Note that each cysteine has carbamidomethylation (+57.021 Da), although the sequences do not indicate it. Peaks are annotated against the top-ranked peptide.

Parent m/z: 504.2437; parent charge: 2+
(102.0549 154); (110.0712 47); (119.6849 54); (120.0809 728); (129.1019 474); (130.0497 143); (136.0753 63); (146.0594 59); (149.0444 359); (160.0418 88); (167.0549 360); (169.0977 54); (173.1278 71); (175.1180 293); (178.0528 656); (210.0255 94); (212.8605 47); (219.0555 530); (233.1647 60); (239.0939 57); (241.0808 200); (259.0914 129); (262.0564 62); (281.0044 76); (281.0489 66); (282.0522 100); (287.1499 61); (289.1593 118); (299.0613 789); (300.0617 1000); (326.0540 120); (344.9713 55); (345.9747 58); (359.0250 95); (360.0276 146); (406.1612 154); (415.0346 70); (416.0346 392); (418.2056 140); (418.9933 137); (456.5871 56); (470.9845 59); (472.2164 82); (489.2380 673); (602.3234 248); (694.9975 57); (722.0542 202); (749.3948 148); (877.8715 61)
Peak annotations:
175.1180 y1+
289.1593 y2+
418.2056 y3+
489.2380 y4+
602.3234 y5+
749.3948 y6+
130.0497 b1+
259.0914 b2+
406.1612 b3+
472.2164 y4-NH3+
241.0808 b2-H2O+
102.0549 a1+
120.0809 imm. F
Putative peptide: [+42.0106]-SEFIAENR
Estimated confidence: 99%
PTMs: acetylation on the N-terminus | Formula: C43H66N12O16 | Theoretical neutral mass: 1006.4720 Da | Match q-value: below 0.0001 | Observed mass: 1006.473 Da | Residues the ladder does not order: none

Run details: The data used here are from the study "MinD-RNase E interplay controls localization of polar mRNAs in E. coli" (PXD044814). The analysed material came from Escherichia coli. Minicells purified and lysed; anti-GFP pull-down of MS2-GFP-bound mRNA-protein complexes; on-bead trypsin digestion, C18 stage tips; nano-UPLC (Easy-nLC1000) 240-min gradient on Q Exactive Plus, HCD; MaxQuant/Perseus analysis. Conditions of this sample: strain: chi1488 (minicell-producing); material: minicells (cell poles); extract: anti-GFP pull-down of MS2-GFP-bound RNA, on-bead tryptic digest. Proteins were subjected to digestion with trypsin. The instrument was Q Exactive Plus. The software merged each recognised isotope cluster into one peak at charge 1.